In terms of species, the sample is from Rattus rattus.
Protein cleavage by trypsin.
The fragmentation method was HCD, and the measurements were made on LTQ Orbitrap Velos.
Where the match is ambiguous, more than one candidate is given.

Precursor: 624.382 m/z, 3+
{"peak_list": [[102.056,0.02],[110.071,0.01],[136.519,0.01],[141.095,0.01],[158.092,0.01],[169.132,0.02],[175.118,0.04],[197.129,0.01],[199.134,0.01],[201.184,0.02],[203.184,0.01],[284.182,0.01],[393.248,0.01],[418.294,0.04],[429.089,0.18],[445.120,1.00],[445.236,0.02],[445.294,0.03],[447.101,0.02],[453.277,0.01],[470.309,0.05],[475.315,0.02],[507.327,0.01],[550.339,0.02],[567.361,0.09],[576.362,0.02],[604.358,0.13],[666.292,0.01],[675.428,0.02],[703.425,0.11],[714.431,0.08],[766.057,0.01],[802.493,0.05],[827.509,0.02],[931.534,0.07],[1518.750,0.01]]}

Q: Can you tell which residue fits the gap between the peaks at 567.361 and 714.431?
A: The difference is 147.070, which corresponds to phenylalanine (F), residue mass 147.068.

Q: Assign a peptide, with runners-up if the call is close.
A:
* [iTRAQ8plex]-LGEVVELLFPPVVR: firm, 99%

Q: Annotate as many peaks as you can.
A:
604.358,b3
703.425,b4
567.361,y5
714.431,y6
931.534,b6
470.309,y4
802.493,b5
175.118,y1
418.294,b1
827.509,y7
475.315,b2
102.056,E immonium
675.428,a4
576.362,a3
284.182,y5++
158.092,y1-NH3
453.277,y4-NH3
393.248,int. PPVV

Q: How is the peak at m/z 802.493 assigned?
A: m/z 802.493 corresponds to b5, i.e. the first 5 residues (LGEVV), charge 1+.

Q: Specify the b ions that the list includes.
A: b1, b2, b3, b4, b5 and b6.

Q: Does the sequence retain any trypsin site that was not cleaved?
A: None were missed.

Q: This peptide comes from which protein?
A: phosphatidate phosphatase (Lpin3, A0A8I6AUU1, Rattus norvegicus), residues 811 to 824.